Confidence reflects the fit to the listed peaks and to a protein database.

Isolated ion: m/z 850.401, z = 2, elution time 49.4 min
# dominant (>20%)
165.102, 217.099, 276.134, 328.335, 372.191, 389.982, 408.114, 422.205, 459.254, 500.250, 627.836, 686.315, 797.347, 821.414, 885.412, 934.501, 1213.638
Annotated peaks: 372.191 [b3] | 422.205 [y4] | 459.254 [y5-CH4SO] | 500.250 [b4] | 686.315 [y6] | 797.347 [y7-NH3] | 821.414 [y8-CH4SO] | 885.412 [y8] | 934.501 [y9-CH4SO]
Putative IDs:
1) (-17.03)-QIFQSDIAQYTGM(+15.99)AK (prob. 90%)
Intensity explained: 53% | Backbone bonds with an ion: 5 of 14

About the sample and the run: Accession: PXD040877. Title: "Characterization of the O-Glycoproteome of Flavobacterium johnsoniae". The sample originates from Flavobacterium johnsoniae UW101. Sample conditions: strain: UW101; extract: SDS-PAGE gel bands, trypsin digest. Cleavage enzyme: trypsin. Recorded on Orbitrap Fusion Lumos.